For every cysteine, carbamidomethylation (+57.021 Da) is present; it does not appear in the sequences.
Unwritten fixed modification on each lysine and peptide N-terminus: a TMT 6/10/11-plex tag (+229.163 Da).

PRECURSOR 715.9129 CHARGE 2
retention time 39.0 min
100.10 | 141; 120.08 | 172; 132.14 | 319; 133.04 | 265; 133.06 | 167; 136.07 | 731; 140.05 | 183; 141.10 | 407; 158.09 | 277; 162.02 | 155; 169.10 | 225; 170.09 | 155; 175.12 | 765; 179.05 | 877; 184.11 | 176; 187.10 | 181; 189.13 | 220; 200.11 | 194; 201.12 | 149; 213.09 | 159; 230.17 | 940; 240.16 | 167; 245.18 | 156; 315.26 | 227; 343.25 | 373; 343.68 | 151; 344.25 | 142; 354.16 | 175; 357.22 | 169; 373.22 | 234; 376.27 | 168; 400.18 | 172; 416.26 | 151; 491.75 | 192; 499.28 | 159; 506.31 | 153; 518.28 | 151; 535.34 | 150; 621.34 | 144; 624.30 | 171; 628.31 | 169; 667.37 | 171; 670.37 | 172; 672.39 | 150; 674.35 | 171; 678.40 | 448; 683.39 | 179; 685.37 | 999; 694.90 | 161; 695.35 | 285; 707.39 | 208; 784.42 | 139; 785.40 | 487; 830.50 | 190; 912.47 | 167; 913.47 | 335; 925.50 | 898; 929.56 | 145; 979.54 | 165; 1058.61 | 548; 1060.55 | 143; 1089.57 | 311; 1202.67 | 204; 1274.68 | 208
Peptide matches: {"LYPNLVEPTR": 0.98}
Mods: only the fixed ones
Elemental formula: C63[13C]4H108N15[15N]O18
Monoisotopic mass: 1429.8132 Da
Backbone bonds with an ion: 6 of 9
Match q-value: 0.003
Order not shown by the fragments: P3-L5, P8-T9
Marked peaks:
| m/z | ion |
|---|---|
| 136.07 | Imm-Y |
| 158.09 | y1-NH3 |
| 175.12 | y1 |
| 230.17 | cleaved tag |
| 315.26 | a1 |
| 343.25 | b1 |
| 373.22 | y3 |
| 506.31 | b2 |
| 707.39 | precursor-NH3++ |
| 830.50 | b5 |
| 925.50 | y8 |
| 929.56 | b6 |
| 1058.61 | b7 |

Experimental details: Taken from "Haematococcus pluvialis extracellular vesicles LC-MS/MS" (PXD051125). The sample: organism: Haematococcus pluvialis; material: extracellular vesicles from culture medium; treatment: high light (350 µmol/m2/s) and sodium acetate (45 mM) stress; extract: exosome protein extraction kit, tryptic peptides; method: TMT labelling, HPLC fractionation, LC-MS/MS. Digestion enzyme: trypsin.